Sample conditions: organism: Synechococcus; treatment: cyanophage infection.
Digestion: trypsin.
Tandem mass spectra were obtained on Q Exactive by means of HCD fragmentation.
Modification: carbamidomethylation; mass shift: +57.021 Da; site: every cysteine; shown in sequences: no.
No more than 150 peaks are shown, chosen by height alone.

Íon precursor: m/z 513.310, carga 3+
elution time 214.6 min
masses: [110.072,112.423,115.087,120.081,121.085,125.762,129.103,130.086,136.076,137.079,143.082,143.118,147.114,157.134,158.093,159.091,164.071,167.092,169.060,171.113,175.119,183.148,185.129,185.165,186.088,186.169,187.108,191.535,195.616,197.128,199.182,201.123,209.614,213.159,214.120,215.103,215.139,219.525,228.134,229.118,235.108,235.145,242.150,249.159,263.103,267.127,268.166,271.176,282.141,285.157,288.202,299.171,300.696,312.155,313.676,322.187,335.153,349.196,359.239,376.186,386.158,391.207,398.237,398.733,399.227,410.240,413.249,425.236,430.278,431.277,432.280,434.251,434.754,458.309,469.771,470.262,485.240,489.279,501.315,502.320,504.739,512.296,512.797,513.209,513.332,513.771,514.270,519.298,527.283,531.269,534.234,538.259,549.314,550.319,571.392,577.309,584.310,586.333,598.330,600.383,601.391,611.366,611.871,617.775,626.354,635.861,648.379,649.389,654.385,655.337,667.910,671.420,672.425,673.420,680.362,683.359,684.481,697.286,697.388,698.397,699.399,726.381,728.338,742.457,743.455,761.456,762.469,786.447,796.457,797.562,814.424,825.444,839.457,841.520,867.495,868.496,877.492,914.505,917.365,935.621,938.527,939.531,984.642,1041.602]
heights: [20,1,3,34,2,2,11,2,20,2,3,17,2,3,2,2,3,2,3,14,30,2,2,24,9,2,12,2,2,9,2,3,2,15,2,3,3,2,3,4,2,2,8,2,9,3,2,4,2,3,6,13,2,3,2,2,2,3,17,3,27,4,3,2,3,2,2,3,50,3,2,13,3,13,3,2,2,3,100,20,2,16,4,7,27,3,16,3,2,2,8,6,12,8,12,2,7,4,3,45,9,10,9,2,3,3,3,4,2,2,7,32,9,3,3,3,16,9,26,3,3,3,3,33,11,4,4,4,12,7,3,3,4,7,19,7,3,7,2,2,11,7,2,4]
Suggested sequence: VIGQVEAVAAVAAAIR (prob. 99%)
Matched intensity: 53%; Cleavages seen: 13 of 15; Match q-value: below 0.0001; Observed mass: 1536.908 Da; Order not fixed by the main ion series: V1-I2, G3-Q4
Identified fragments:
501.315	y5
430.278	y4
600.383	y6
742.457	y8
671.420	y7
175.119	y1
697.388	b7
185.165	a2
502.320	y5 iso1
867.495	b9
359.239	y3
143.118	int(IG-CO)
213.159	b2
171.113	int(IG)
299.171	int(IGQ)
796.457	b8
938.527	b10
743.455	y8 iso1
186.088	int(GQ)
601.391	y6 iso1
672.425	y7 iso1
242.150	int(AVA)
939.531	b10 iso1
868.496	b9 iso1
841.520	y9
288.202	y2
1041.602	y11
271.176	y2-NH3
229.118	int(VE)
698.397	b7 iso1
431.277	y4 iso1
201.123	int(VE-CO)
228.134	int(QV)
157.134	int(AI-CO)
680.362	b7-NH3
285.157	int(GQV)
143.082	int(AA)
115.087	int(AA-CO)
626.354	b6
398.237	b4
186.169	a2 iso1
158.093	y1-NH3
300.696	y6 2+
413.249	y4-NH3
185.129	int(AI)
432.280	y4 iso2
214.120	int(AAA)